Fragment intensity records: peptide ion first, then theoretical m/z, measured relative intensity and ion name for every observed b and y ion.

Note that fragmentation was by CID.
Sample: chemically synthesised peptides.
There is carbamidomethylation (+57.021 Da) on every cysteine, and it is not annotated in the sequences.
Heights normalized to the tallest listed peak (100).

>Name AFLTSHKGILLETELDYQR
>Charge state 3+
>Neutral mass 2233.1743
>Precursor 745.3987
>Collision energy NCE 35
219.113 Th / 9 <b2>
303.178 Th / 11 <y2>
329.171 Th / 3 <b6++>
332.197 Th / 15 <b3>
412.201 Th / 7 <y6++>
433.245 Th / 10 <b4>
466.241 Th / 55 <y3>
478.272 Th / 7 <b9++>
520.277 Th / 8 <b5>
527.246 Th / 6 <y8++>
534.814 Th / 26 <b10++>
581.268 Th / 81 <y4>
591.356 Th / 41 <b11++>
640.330 Th / 9 <y10++>
655.877 Th / 63 <b12++>
694.352 Th / 100 <y5>
706.401 Th / 54 <b13++>
725.383 Th / 2 <y12++>
770.922 Th / 70 <b14++>
785.430 Th / 7 <b7>
789.430 Th / 14 <y13++>
823.394 Th / 55 <y6>
827.464 Th / 65 <b15++>
842.452 Th / 10 <b8>
857.960 Th / 20 <y14++>
884.978 Th / 68 <b16++>
901.476 Th / 28 <y15++>
924.442 Th / 91 <y7>
952.000 Th / 40 <y16++>
955.536 Th / 18 <b9>
966.509 Th / 12 <b17++>
1008.542 Th / 43 <y17++>
1030.539 Th / 29 <b18++>
1053.485 Th / 68 <y8>
1068.620 Th / 22 <b10>
1166.569 Th / 20 <y9>
1181.704 Th / 9 <b11>
1279.653 Th / 5 <y10>
1310.747 Th / 3 <b12>
1392.737 Th / 4 <y11>
1411.794 Th / 1 <b13>
END

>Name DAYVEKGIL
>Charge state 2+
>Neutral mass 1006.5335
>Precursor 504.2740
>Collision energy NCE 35
187.071 Th / 8 <b2>
245.186 Th / 7 <y2>
280.176 Th / 1 <y5++>
302.207 Th / 6 <y3>
350.135 Th / 27 <b3>
382.185 Th / 6 <b7++>
411.242 Th / 30 <y7++>
430.302 Th / 10 <y4>
449.203 Th / 23 <b4>
559.345 Th / 38 <y5>
578.246 Th / 6 <b5>
658.413 Th / 51 <y6>
706.341 Th / 3 <b6>
763.362 Th / 25 <b7>
821.477 Th / 29 <y7>
876.446 Th / 100 <b8>
892.514 Th / 1 <y8>
END

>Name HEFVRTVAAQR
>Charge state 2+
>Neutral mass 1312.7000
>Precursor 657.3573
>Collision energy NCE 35
267.109 Th / 23 <b2>
303.178 Th / 5 <y2>
323.188 Th / 2 <y6++>
374.215 Th / 6 <y3>
401.238 Th / 2 <y7++>
414.177 Th / 8 <b3>
435.235 Th / 2 <b7++>
445.252 Th / 9 <y4>
450.772 Th / 1 <y8++>
506.272 Th / 6 <b9++>
513.246 Th / 11 <b4>
524.307 Th / 100 <y9++>
544.320 Th / 9 <y5>
570.301 Th / 19 <b10++>
588.828 Th / 4 <y10++>
645.368 Th / 30 <y6>
669.347 Th / 5 <b5>
770.394 Th / 3 <b6>
801.469 Th / 4 <y7>
869.463 Th / 9 <b7>
900.537 Th / 4 <y8>
940.500 Th / 10 <b8>
1011.537 Th / 12 <b9>
1047.606 Th / 2 <y9>
1139.596 Th / 34 <b10>
1176.648 Th / 1 <y10>
END

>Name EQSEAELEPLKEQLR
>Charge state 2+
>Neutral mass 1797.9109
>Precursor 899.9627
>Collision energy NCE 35
258.108 Th / 1 <b2>
288.203 Th / 3 <y2>
345.140 Th / 1 <b3>
416.262 Th / 5 <y3>
442.272 Th / 1 <y7++>
474.183 Th / 1 <b4>
545.220 Th / 11 <b5>
545.304 Th / 11 <y4>
563.335 Th / 2 <y9++>
627.814 Th / 2 <b11++>
627.856 Th / 2 <y10++>
663.375 Th / 11 <y11++>
673.399 Th / 8 <y5>
674.263 Th / 4 <b6>
692.336 Th / 1 <b12++>
727.896 Th / 4 <y12++>
756.365 Th / 1 <b13++>
771.412 Th / 16 <y13++>
786.483 Th / 3 <y6>
787.347 Th / 4 <b7>
835.441 Th / 9 <y14++>
883.536 Th / 100 <y7>
916.389 Th / 3 <b8>
1012.579 Th / 39 <y8>
1013.442 Th / 8 <b9>
1125.663 Th / 32 <y9>
1126.526 Th / 9 <b10>
1254.621 Th / 17 <b11>
1254.705 Th / 17 <y10>
1325.742 Th / 13 <y11>
1383.664 Th / 3 <b12>
1454.785 Th / 2 <y12>
1511.722 Th / 1 <b13>
1541.817 Th / 5 <y13>
1624.807 Th / 3 <b14>
1669.875 Th / 1 <y14>
END

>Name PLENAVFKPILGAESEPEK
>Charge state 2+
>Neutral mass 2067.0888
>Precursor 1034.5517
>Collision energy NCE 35
340.187 Th / 4 <b3>
373.208 Th / 15 <y3>
454.230 Th / 15 <b4>
480.238 Th / 3 <y9++>
502.251 Th / 3 <y4>
525.267 Th / 16 <b5>
536.780 Th / 1 <y10++>
555.321 Th / 2 <b10++>
585.306 Th / 1 <y11++>
589.283 Th / 11 <y5>
624.335 Th / 15 <b6>
640.374 Th / 1 <b12++>
649.354 Th / 1 <y12++>
718.325 Th / 6 <y6>
740.414 Th / 3 <b14++>
771.404 Th / 11 <b7>
772.422 Th / 6 <y14++>
783.930 Th / 3 <b15++>
789.362 Th / 2 <y7>
846.384 Th / 20 <y8>
848.451 Th / 7 <b16++>
864.962 Th / 14 <y16++>
899.499 Th / 16 <b8>
929.483 Th / 12 <y17++>
959.468 Th / 16 <y9>
961.499 Th / 12 <b18++>
986.025 Th / 11 <y18++>
996.551 Th / 7 <b9>
1072.552 Th / 9 <y10>
1109.635 Th / 5 <b10>
1169.605 Th / 100 <y11>
1222.719 Th / 8 <b11>
1279.741 Th / 4 <b12>
1297.700 Th / 31 <y12>
1350.778 Th / 4 <b13>
1444.768 Th / 45 <y13>
1479.821 Th / 12 <b14>
1543.837 Th / 17 <y14>
1566.853 Th / 3 <b15>
1614.874 Th / 5 <y15>
1695.895 Th / 22 <b16>
1728.917 Th / 4 <y16>
1792.948 Th / 1 <b17>
1921.991 Th / 3 <b18>
END

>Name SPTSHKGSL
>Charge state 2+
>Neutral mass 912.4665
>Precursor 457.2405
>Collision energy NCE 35
132.102 Th / 5 <y1>
185.092 Th / 16 <b2>
219.134 Th / 8 <y2>
271.158 Th / 7 <y5++>
276.155 Th / 4 <y3>
286.140 Th / 8 <b3>
314.674 Th / 4 <y6++>
319.666 Th / 5 <b6++>
348.177 Th / 12 <b7++>
365.198 Th / 66 <y7++>
373.172 Th / 10 <b4>
391.693 Th / 100 <b8++>
404.250 Th / 37 <y4>
413.725 Th / 93 <y8++>
510.231 Th / 8 <b5>
541.309 Th / 32 <y5>
628.341 Th / 58 <y6>
638.326 Th / 12 <b6>
695.347 Th / 8 <b7>
729.389 Th / 48 <y7>
782.379 Th / 12 <b8>
826.442 Th / 2 <y8>
END

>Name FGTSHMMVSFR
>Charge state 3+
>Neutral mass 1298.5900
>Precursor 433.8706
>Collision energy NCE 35
175.119 Th / 5 <y1>
205.097 Th / 15 <b2>
205.113 Th / 15 <y3++>
254.648 Th / 3 <y4++>
265.622 Th / 2 <b5++>
306.145 Th / 5 <b3>
320.168 Th / 7 <y5++>
322.187 Th / 15 <y2>
331.142 Th / 3 <b6++>
385.688 Th / 11 <y6++>
393.177 Th / 1 <b4>
409.219 Th / 35 <y3>
446.196 Th / 1 <b8++>
454.217 Th / 8 <y7++>
489.712 Th / 2 <b9++>
497.733 Th / 10 <y8++>
508.288 Th / 23 <y4>
530.236 Th / 5 <b5>
548.257 Th / 100 <y9++>
563.246 Th / 2 <b10++>
576.768 Th / 91 <y10++>
639.328 Th / 14 <y5>
661.276 Th / 1 <b6>
770.369 Th / 7 <y6>
792.317 Th / 2 <b7>
891.385 Th / 1 <b8>
907.428 Th / 1 <y7>
END

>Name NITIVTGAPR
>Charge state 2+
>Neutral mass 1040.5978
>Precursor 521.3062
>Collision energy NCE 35
175.119 Th / 1 <y1>
228.134 Th / 27 <b2>
251.143 Th / 1 <y5++>
272.172 Th / 17 <y2>
300.677 Th / 1 <y6++>
329.182 Th / 8 <b3>
343.209 Th / 12 <y3>
357.219 Th / 1 <y7++>
400.230 Th / 39 <y4>
407.743 Th / 5 <y8++>
442.266 Th / 12 <b4>
464.285 Th / 2 <y9++>
501.278 Th / 29 <y5>
541.334 Th / 14 <b5>
600.346 Th / 56 <y6>
642.382 Th / 22 <b6>
699.404 Th / 6 <b7>
713.430 Th / 22 <y7>
770.441 Th / 16 <b8>
814.478 Th / 100 <y8>
867.493 Th / 1 <b9>
927.562 Th / 1 <y9>
END